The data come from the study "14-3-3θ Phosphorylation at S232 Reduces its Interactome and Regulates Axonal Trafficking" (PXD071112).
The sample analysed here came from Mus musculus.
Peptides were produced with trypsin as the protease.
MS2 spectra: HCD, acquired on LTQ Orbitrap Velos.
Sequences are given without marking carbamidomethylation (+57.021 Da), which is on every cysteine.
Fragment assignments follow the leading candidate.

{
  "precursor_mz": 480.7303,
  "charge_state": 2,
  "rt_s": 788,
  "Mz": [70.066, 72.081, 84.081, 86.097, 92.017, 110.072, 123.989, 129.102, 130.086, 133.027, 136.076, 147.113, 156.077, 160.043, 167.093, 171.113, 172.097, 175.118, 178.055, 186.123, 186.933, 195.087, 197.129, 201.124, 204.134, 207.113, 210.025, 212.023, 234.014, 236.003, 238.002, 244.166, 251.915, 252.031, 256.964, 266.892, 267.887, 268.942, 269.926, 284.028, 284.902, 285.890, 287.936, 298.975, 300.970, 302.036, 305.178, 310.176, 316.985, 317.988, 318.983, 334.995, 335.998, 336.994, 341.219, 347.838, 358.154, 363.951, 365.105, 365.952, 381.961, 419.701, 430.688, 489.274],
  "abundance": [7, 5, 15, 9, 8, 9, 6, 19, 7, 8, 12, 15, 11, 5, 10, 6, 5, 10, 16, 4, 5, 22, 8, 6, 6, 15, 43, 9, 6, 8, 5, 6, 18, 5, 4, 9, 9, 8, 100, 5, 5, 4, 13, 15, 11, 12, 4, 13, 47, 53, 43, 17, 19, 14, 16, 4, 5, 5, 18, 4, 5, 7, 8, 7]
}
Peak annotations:
  147.113 y1
  204.134 y2
  305.178 y3
  489.274 y5
  195.087 b2
  358.154 b3
  129.102 y1-H2O
  130.086 y1-NH3
  186.123 y2-H2O
  167.093 a2
  70.066 immonium P
  84.081 immonium K-NH3
  110.072 immonium H
  136.076 immonium Y
Candidate: GHYNPSTGK
Reliability: 75%
Alternative assignments: none of these, probability 25%
Observed mass: 959.446 Da